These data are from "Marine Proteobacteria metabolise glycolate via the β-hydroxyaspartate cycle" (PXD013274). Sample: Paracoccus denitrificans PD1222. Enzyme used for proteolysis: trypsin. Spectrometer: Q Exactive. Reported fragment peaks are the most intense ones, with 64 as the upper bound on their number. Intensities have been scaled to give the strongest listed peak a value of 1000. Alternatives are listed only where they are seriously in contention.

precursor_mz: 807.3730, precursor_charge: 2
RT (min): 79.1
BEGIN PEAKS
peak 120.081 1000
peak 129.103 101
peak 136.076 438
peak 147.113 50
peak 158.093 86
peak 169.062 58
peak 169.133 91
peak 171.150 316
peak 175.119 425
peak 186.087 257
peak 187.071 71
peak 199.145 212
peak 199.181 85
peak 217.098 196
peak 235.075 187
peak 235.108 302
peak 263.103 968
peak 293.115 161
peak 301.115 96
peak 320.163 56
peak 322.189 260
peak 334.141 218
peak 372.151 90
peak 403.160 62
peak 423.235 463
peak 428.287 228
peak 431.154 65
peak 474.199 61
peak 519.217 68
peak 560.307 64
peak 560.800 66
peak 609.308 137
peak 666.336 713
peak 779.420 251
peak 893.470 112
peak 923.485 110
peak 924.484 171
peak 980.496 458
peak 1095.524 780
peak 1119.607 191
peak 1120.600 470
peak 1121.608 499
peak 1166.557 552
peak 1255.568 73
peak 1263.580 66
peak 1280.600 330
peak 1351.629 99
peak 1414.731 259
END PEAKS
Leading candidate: FDANADSNLGWTFR (99%)
Mods: none
Molecular formula: C72H100N20O23
Error: +2.7 ppm
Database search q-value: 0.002
Species: Paracoccus denitrificans
Assigned peaks:
120.081  imm F
263.103  b(2)
1095.524  y(9)
666.336  y(5)
1166.557  y(10)
423.235  y(3)
980.496  y(8)
175.119  y(1)
1280.600  y(11)
235.108  a(2)
322.189  y(2)
186.087  internal-AN
779.420  y(6)
334.141  b(3)
609.308  y(4)
893.470  y(7)
1351.629  y(12)
301.115  internal-DAN
372.151  internal-DANA
158.093  y(1)-17
187.071  internal-DA
519.217  b(5)
1263.580  y(11)-17
431.154  b(4)-17